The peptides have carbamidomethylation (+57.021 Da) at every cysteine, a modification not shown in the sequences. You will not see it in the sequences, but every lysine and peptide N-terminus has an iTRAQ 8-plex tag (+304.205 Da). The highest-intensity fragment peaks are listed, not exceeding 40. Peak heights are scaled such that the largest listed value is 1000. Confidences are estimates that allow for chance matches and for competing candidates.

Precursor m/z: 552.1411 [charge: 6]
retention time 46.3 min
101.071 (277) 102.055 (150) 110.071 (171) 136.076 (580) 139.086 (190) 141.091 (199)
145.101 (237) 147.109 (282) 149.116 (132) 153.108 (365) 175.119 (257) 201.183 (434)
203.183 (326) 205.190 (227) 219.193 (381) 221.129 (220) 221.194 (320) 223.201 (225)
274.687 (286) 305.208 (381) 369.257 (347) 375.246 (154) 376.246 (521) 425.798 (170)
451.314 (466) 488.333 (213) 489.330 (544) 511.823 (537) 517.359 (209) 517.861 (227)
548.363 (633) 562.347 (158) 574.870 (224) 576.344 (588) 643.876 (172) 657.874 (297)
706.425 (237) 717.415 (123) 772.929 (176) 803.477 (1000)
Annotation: 451.314 [y1] | 548.363 [y2] | 274.687 [y2++] | 369.257 [b1++] | 425.798 [b2++] | 511.823 [b4++] | 576.344 [b5++] | 657.874 [b6++] | 772.929 [b8-H2O++] | 102.055 [imm(E)] | 136.076 [imm(Y)] | 305.208 [whole tag]
Putative peptide: KIGDEYFTFITECKDPK
How sure: probable, 90%
Theoretical neutral mass: 3306.8245 Da
Share of listed intensity explained: 36%
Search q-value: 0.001
Observed mass: 3306.803 Da
Order taken from the database: G3-D4, F7-D15

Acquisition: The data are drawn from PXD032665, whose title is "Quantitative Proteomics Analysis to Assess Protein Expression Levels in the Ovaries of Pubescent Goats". The sample material stems from Capra hircus. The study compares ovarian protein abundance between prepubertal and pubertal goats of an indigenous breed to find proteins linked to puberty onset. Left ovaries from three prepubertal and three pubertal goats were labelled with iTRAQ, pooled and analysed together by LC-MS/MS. Conditions of this sample: strain: Anhui white goat; material: ovary; itraq mix: prepubertal and pubertal ovaries. The digestion used trypsin. Spectrometer: Q Exactive HF.